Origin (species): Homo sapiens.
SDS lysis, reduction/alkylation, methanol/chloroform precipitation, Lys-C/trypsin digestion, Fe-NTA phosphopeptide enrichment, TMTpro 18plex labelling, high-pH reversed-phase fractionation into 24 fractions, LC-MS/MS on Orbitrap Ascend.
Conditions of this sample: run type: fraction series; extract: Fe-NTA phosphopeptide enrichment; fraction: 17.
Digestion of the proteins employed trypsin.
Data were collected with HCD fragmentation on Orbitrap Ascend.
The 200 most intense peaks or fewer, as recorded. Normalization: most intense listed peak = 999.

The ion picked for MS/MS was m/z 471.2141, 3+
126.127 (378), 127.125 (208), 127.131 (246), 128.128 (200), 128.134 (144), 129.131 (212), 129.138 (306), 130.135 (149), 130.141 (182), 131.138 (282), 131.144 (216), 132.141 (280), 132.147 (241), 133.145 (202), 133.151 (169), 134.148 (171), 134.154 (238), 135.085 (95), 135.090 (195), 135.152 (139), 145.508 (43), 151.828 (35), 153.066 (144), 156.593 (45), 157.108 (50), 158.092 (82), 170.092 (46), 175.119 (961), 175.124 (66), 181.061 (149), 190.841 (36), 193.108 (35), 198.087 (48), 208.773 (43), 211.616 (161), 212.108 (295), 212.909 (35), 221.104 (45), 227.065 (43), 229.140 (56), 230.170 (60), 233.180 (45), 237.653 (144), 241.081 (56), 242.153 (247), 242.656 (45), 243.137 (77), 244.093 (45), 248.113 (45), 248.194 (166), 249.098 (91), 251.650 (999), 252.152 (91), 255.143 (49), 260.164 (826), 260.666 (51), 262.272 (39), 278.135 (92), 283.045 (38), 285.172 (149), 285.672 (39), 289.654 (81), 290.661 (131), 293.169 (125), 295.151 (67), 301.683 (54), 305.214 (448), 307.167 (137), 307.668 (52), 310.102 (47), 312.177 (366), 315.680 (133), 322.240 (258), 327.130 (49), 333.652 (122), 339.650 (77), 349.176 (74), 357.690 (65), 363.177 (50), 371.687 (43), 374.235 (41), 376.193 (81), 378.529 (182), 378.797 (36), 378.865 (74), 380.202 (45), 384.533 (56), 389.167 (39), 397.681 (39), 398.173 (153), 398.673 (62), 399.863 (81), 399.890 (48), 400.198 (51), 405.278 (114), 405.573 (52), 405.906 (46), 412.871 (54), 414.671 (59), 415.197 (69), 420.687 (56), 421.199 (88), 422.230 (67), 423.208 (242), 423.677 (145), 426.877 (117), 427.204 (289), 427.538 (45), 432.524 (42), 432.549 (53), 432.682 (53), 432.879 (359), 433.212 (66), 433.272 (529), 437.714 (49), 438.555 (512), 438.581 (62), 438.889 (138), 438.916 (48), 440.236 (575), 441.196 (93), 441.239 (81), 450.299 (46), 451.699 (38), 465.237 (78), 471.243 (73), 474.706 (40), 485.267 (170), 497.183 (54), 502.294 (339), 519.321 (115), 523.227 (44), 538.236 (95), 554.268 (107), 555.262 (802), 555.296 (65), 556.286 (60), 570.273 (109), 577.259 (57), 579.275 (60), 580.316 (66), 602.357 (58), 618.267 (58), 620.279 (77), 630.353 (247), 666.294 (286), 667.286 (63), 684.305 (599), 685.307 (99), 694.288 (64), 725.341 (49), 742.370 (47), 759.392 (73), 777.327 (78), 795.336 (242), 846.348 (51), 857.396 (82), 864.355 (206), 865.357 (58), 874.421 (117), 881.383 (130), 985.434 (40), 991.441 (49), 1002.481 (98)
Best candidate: [TMTpro]-QS[Phospho]QEDQHR
Certainty: high, 99%
Modifications: a TMTpro tag on the N-terminus and phosphorylation on S2
Chemical formula: C47[13C]7H88N17[15N]2O23P
Calculated mass: 1410.6214 Da
Error: -0.6 ppm
Share of listed intensity explained: 54%
Bonds covered: 6 of 7
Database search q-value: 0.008
From protein: Neuroguidin (NGDN, Q8NEJ9)
Residues: 231-238
Precursor neutral mass: 1410.620 Da
Order not shown by the fragments: S2-Q3
What each peak is: 126.13 [tag reporter], 127.13 [tag reporter], 127.13 [tag reporter], 128.13 [tag reporter], 128.13 [tag reporter], 129.13 [tag reporter], 129.14 [tag reporter], 130.14 [tag reporter], 130.14 [tag reporter], 131.14 [tag reporter], 131.14 [tag reporter], 132.14 [tag reporter], 132.15 [tag reporter], 133.15 [tag reporter], 133.15 [tag reporter], 134.15 [tag reporter], 134.15 [tag reporter], 135.15 [tag reporter], 156.59 [y2²⁺], 157.11 [y1-H2O], 158.09 [y1-NH3], 175.12 [y1], 212.11 [y3-NH3²⁺], 244.09 [int DQ], 278.14 [y4²⁺], 295.15 [y2-NH3], 305.21 [cleaved tag], 312.18 [y2], 333.65 [y5-H2O²⁺], 397.68 [y6-H2O²⁺], 398.17 [y6-NH3²⁺], 398.67 [y6-NH3²⁺+i], 405.28 [a1], 423.21 [y3-NH3], 433.27 [b1], 438.56 [precursor-H3PO4³⁺], 438.89 [precursor-H3PO4³⁺+i], 440.24 [y3], 441.20 [y7-H3PO4²⁺], 441.24 [y3+i], 502.29 [b2-H3PO4], 538.24 [y4-NH3], 555.26 [y4], 570.27 [b7-H3PO4²⁺], 630.35 [b3-H3PO4], 666.29 [y5-H2O], 684.31 [y5], 685.31 [y5+i], 759.39 [b4-H3PO4], 795.34 [y6-NH3], 874.42 [b5-H3PO4], 881.38 [y7-H3PO4], 1002.48 [b6-H3PO4]